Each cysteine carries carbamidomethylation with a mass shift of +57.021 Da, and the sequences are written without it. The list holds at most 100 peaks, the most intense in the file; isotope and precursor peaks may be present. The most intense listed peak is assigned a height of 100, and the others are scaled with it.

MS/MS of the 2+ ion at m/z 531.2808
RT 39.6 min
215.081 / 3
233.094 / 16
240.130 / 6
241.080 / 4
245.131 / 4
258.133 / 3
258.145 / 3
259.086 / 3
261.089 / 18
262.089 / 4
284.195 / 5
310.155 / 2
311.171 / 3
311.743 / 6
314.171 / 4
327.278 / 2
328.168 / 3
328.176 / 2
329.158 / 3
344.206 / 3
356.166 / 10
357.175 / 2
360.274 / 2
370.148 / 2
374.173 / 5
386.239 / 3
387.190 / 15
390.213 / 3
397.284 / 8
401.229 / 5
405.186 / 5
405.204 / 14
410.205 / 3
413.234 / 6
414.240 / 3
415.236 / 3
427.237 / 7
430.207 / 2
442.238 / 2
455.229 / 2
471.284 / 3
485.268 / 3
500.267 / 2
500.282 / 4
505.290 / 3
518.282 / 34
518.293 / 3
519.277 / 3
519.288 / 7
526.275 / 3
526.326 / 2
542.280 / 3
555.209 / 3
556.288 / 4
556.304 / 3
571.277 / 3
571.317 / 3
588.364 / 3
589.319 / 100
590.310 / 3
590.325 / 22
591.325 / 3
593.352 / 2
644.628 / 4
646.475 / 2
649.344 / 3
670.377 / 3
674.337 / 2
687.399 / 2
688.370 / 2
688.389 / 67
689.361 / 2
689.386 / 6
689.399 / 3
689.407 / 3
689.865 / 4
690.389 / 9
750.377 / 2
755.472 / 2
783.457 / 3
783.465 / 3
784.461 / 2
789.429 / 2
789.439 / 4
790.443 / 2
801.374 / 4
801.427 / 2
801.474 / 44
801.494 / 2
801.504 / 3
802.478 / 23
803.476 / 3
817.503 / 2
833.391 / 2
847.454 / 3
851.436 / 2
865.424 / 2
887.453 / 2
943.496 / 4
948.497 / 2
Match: EMLVALEEK 99%
PTMs: none
Precursor mass error: -0.4 ppm
Matched intensity: 65%
Bond coverage: 5 of 8
Order taken from the database: E1-M2, E7-K9
Peaks accounted for: 405.204: y3; 518.282: y4; 589.319: y5; 688.389: y6; 801.474: y7; 261.089: b2; 374.173: b3; 258.145: y2-18; 387.190: y3-18; 500.267: y4-18; 670.377: y6-18; 783.457: y7-18; 356.166: b3-18; 455.229: b4-18; 526.275: b5-18; 233.094: a2; 245.131: internal ML; 284.195: internal LVA; 314.171: internal ALE; 397.284: internal LVAL; 415.236: internal MLVA; 519.288: y4 isotope; 590.325: y5 isotope; 591.325: y5 2nd isotope; 784.461: y7-18 isotope; 802.478: y7 isotope; 803.476: y7 2nd isotope

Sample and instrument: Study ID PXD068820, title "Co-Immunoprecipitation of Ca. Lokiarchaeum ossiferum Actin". Derived from Candidatus Lokiarchaeum ossiferum. The sample: material: formaldehyde-crosslinked cell lysate; treatment: anti-Lokiactin antibody pull-down; extract: immunoprecipitation, on-bead digest. Proteolysis: trypsin. Instrument = timsTOF HT.